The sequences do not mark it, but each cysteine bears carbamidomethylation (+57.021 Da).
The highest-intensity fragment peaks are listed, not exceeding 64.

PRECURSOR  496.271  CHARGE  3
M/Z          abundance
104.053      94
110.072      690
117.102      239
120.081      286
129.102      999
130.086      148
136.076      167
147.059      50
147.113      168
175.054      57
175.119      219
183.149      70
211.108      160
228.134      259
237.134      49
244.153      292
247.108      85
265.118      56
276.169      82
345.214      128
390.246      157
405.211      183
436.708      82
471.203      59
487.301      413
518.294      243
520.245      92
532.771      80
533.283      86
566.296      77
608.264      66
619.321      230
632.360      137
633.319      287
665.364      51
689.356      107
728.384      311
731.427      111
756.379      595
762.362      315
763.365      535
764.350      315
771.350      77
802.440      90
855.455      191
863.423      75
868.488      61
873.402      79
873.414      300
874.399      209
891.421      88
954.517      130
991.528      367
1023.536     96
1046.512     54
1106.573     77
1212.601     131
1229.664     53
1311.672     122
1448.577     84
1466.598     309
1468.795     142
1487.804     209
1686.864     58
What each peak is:
- 110.072: immonium H
- 120.081: immonium F
- 129.102: y1-H2O
- 130.086: y1-NH3
- 147.113: y1
- 345.214: y3
- 520.245: b4
- 619.321: b5
- 632.360: y6
- 728.384: a6
- 731.427: y7
- 756.379: b6
- 855.455: b7
- 868.488: y8
- 954.517: b8
- 1023.536: b9-H2O
Peptide: FRSEVHVVSTPTK
Match confidence: confident
Could also be: nothing close
Modified residues: none | Chemical formula: C66H107N19O20 | Monoisotopic mass: 1485.7940 Da | Matched intensity: 37% | Bonds covered: 7 of 12 | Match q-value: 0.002 | Species: Nematostella vectensis | Neutral mass: 1485.791 Da | Cleavage: one end was not made by the enzyme

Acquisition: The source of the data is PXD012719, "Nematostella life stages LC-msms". Sample: Nematostella vectensis. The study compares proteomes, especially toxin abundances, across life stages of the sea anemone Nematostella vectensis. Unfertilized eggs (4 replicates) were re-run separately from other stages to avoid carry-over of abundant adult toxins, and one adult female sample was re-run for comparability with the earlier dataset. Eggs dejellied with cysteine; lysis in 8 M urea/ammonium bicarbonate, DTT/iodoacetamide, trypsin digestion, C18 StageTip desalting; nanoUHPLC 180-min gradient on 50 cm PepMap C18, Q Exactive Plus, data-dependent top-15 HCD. enzyme=trypsin. The software merged each recognised isotope cluster into one peak at charge 1.